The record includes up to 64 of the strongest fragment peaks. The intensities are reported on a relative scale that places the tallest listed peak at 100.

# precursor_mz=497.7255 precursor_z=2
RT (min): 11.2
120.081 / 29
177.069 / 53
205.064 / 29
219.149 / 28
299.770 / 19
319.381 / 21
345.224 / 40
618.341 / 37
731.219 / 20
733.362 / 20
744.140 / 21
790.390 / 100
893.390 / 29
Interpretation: TCGDC[Propionamide]VLGR - 0.75 / another sequence or form - 0.25
Observed mass: 993.436 Da
Peak assignments: 790.390 y(7); 177.069 a(2); 345.224 y(3); 618.341 y(5); 893.390 y(8); 205.064 b(2); 733.362 y(6)

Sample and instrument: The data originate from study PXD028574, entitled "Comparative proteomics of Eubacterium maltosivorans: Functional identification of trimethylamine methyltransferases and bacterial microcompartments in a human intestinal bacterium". Taxonomy: Eubacterium maltosivorans. Eubacterium maltosivorans, a human gut bacterium, was grown on different quaternary amines (carnitine, choline, betaine) and a further condition to identify proteins such as trimethylamine methyltransferases and bacterial microcompartment proteins involved in their degradation. Each condition was done in two biological replicates and analysed by shotgun proteomics. Sample conditions: material: cells; medium: basal medium with 2.5 g/L peptone and 2.5 g/L yeast extract; time: late exponential phase. Peptides were produced with trypsin as the protease. Note that the data were acquired on Orbitrap Exploris 480 with HCD fragmentation.